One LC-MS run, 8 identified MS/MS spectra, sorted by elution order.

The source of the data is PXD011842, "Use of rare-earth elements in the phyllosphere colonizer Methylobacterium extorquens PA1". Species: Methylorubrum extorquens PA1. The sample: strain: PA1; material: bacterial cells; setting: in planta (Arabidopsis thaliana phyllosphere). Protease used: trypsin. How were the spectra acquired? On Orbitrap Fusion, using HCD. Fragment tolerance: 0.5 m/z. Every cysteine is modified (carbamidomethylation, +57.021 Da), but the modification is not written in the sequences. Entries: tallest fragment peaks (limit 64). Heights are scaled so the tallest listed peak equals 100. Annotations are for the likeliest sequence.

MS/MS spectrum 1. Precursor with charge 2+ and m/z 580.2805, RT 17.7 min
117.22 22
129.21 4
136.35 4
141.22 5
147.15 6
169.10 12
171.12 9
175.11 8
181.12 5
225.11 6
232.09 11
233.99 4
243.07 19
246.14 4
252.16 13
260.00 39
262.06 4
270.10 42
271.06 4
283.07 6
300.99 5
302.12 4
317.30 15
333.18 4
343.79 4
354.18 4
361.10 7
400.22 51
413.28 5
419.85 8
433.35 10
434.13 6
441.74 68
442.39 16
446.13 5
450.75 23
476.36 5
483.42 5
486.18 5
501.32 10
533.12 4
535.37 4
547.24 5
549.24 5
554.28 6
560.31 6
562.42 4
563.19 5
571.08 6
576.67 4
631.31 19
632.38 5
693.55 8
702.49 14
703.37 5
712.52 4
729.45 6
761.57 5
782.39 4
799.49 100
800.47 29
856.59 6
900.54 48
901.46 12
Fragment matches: 175.11 y1, 246.14 y2, 317.30 y3, 446.13 y4, 560.31 y5, 631.31 y6, 702.49 y7, 799.49 y8, 400.22 y8^2, 900.54 y9, 450.75 y9^2, 260.00 b2, 361.10 b3, 782.39 y8-NH3, 441.74 y9-H2O^2, 243.07 b2-NH3, 232.09 a2, 333.18 a3, 501.32 a5, 632.38 y6+i, 703.37 y7+i, 800.47 y8+i, 901.46 y9+i
Peptide call: VCTPAANEAAR - 99%
Monoisotopic mass: 1158.5452 Da | Cleavages seen: 9 of 10 | Neutral mass: 1158.546 Da

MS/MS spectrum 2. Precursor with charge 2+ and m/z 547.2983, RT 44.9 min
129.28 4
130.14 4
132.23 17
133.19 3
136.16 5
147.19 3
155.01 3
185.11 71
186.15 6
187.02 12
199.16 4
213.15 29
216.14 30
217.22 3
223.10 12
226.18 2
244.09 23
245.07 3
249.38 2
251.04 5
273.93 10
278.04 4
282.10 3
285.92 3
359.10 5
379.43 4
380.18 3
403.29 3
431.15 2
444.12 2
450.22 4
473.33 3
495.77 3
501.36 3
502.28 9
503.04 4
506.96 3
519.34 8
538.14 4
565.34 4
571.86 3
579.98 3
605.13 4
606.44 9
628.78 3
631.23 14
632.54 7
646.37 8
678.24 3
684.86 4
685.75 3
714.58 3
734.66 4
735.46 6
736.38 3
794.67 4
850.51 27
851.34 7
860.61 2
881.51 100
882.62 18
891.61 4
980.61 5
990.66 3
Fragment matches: 273.93 y2, 403.29 y3, 502.28 y4, 631.23 y5, 881.51 y7, 980.61 y8, 213.15 b2, 282.10 b3-H2O, 185.11 a2, 136.16 immonium Y, 882.62 y7+i
Peptide call: LVSYEVEVR - 99%
Monoisotopic mass: 1092.5815 Da | Cleavages seen: 6 of 8 | Neutral mass: 1092.582 Da

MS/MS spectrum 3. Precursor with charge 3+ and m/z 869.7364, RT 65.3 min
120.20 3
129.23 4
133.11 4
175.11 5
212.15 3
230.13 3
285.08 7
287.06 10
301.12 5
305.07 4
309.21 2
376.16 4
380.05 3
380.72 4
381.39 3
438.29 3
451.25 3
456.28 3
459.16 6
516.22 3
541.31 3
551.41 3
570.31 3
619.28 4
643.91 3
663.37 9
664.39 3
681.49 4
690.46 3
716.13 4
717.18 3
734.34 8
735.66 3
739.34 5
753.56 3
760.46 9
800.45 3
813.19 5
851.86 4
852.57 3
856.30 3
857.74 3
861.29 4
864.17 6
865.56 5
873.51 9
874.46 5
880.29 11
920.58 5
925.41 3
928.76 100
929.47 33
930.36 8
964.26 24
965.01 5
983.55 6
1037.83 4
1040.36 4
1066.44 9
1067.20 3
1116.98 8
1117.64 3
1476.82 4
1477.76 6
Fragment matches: 175.11 y1, 663.37 y6, 760.46 y7, 380.72 y7^2, 873.51 y8, 690.46 y12^2, 1476.82 y13, 880.29 y16^2, 928.76 y17^2, 305.07 b3, 376.16 b4, 287.06 b3-H2O, 516.22 b6-H2O, 734.34 b8-H2O, 964.26 y18^2 or b19-H2O^2, 120.20 immonium F, 664.39 y6+i, 874.46 y8+i
Peptide call: GSCATGFAPPNAPCACDIPGFGVKR - 99%
Monoisotopic mass: 2606.1828 Da | Cleavages seen: 10 of 24 | Neutral mass: 2606.187 Da

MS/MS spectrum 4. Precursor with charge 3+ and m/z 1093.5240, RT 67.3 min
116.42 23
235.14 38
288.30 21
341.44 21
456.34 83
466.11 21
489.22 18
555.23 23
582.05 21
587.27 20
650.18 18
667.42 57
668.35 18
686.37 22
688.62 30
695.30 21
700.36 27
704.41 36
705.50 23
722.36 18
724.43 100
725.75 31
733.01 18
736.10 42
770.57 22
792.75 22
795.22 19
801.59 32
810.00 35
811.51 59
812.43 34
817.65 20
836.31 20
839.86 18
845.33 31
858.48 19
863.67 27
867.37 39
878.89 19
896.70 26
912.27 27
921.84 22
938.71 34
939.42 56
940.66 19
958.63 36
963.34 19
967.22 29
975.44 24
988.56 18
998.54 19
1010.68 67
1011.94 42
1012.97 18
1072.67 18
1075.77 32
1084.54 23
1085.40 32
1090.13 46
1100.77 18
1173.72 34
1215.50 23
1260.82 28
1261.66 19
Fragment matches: 288.30 y2, 456.34 y4, 667.42 y6, 724.43 y7, 811.51 y8, 1010.68 y10, 1173.72 y11, 1260.82 y12, 839.86 y16^2, 704.41 b6, 801.59 b14^2, 845.33 b15^2, 686.37 b6-H2O, 988.56 b9-NH3, 235.14 a2, 939.42 y18^2 or y9, 668.35 y6+i, 812.43 y8+i, 1261.66 y12+i
Peptide call: VYGQQQVMAHQMSISMAQSYAQSGPNPALR - 90%
Monoisotopic mass: 3277.5431 Da | Cleavages seen: 11 of 29 | Protein match: DUF305 domain-containing protein (BK022_10350, A0A1S1P4X6) | Neutral mass: 3277.550 Da

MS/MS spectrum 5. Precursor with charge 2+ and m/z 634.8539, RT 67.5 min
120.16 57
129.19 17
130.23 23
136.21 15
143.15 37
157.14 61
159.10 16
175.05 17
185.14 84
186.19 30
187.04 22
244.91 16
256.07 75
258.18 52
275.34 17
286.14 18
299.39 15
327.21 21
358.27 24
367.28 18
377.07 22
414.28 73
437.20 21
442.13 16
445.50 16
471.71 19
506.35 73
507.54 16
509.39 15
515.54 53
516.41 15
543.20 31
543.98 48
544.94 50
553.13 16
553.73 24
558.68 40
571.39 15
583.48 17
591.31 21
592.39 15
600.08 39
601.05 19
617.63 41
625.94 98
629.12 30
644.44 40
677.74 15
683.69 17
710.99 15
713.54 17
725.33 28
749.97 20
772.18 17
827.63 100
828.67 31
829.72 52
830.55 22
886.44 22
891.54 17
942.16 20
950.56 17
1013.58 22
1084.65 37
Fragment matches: 617.63 y5, 827.63 y7, 1013.58 y9, 1084.65 y10, 543.20 y10^2, 185.14 b2, 256.07 b3, 327.21 b4, 442.13 b5, 129.19 y1-H2O, 130.23 y1-NH3, 713.54 y6-NH3, 157.14 a2, 299.39 a4 or y3-H2O, 625.94 p-H2O^2, 159.10 immonium W, 828.67 y7+i
Peptide call: LAAADPLWNGLK - 90%
Monoisotopic mass: 1267.6925 Da | Cleavages seen: 5 of 11 | Neutral mass: 1267.693 Da

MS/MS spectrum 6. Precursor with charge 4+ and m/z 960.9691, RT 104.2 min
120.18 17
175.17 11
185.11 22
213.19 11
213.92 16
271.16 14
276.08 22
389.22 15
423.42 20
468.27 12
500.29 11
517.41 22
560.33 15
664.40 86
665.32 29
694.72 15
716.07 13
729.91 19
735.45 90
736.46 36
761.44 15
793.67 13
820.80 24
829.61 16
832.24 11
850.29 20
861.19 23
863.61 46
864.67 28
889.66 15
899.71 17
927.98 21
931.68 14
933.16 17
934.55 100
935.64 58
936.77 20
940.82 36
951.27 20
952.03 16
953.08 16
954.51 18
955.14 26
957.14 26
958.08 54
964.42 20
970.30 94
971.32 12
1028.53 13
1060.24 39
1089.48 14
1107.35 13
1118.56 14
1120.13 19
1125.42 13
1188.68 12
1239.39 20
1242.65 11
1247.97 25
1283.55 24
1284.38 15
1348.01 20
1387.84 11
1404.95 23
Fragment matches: 175.17 y1, 276.08 y2, 389.22 y3, 517.41 y4, 664.40 y5, 735.45 y6, 863.61 y7, 934.55 y8, 1118.56 y20^2, 213.19 b2, 560.33 b5, 1387.84 b12, 694.72 b12^2, 729.91 b13^2, 1247.97 b22^2, 832.24 b22^3, 1283.55 b23^2, 1404.95 b25^2, 1060.24 b29^3, 500.29 y4-NH3, 185.11 a2, 1348.01 b24^2 or y12, 120.18 immonium F, 665.32 y5+i, 736.46 y6+i, 864.67 y7+i, 935.64 y8+i
Peptide call: LVDTMIKDGLWDAFNGYHMGQTAENVAQAFQLTR - 99%
Monoisotopic mass: 3839.8400 Da | Cleavages seen: 16 of 33 | Neutral mass: 3839.847 Da

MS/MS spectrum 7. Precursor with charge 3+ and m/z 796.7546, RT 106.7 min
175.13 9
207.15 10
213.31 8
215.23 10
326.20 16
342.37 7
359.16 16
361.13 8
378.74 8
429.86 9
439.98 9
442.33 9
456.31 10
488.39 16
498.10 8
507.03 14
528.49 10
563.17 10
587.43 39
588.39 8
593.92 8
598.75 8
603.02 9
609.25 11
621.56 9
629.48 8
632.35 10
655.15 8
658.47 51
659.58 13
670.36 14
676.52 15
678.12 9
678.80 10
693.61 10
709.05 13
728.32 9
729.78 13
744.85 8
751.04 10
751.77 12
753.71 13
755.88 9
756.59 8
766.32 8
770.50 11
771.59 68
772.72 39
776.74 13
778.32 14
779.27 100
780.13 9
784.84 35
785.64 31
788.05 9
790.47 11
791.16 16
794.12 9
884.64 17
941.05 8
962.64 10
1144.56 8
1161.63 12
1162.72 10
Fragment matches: 175.13 y1, 359.16 y3, 488.39 y4, 587.43 y5, 658.47 y6, 771.59 y7, 884.64 y8, 1161.63 b11, 342.37 y3-NH3, 655.15 y12-H2O^2, 361.13 b4-H2O, 1144.56 b11-NH3, 693.61 b13-H2O^2, 207.15 a2, 791.16 p-H2O^3, 588.39 y5+i, 659.58 y6+i, 772.72 y7+i, 1162.72 b11+i
Peptide call: SFGSVYYNSGVIETIIAVEAIR - 90%
Monoisotopic mass: 2387.2373 Da | Cleavages seen: 8 of 21 | Neutral mass: 2387.242 Da

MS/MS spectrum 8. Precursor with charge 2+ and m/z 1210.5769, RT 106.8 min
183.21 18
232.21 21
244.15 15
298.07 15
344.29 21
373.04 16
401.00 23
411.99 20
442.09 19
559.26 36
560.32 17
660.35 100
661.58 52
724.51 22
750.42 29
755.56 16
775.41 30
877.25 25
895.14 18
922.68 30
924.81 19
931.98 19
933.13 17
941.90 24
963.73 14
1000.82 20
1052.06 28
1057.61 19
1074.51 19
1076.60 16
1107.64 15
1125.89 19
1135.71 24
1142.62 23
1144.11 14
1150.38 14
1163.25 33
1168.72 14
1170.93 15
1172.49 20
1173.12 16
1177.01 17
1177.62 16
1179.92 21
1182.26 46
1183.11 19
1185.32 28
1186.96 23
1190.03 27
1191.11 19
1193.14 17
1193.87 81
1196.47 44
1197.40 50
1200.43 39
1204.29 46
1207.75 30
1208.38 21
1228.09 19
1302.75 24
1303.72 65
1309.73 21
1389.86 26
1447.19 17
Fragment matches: 232.21 y2, 660.35 y6, 775.41 y7, 1302.75 y12, 1389.86 y13, 244.15 b3, 559.26 b6, 755.56 b8, 922.68 y17-H2O^2 or y8, 560.32 b6+i
Peptide call: AGDEVSPVFESPLGLFDPEAMGR - 90%
Monoisotopic mass: 2419.1366 Da | Cleavages seen: 8 of 22 | Protein match: PrkA family serine protein kinase (BK022_07615, A0A1S1P685) | Neutral mass: 2419.139 Da